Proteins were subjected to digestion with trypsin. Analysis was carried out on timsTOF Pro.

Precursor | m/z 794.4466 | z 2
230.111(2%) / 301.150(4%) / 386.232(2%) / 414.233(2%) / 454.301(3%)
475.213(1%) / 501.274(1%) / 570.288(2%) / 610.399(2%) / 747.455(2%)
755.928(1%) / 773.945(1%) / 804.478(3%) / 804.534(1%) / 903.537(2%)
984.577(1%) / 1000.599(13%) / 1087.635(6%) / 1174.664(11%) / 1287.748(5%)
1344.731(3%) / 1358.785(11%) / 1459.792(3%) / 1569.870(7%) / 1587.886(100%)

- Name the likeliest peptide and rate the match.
  TQALSSPVGHRPLPK, high, 99%

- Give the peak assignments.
  230.111 (b2), 301.150 (b3), 414.233 (b4), 454.301 (y4), 570.288 (b6-H2O), 610.399 (y5), 747.455 (y6), 804.478 (y7), 1000.599 (y9), 1087.635 (y10), 1174.664 (y11), 1287.748 (y12), 1344.731 (b13), 1358.785 (y13), 1587.886 (parent)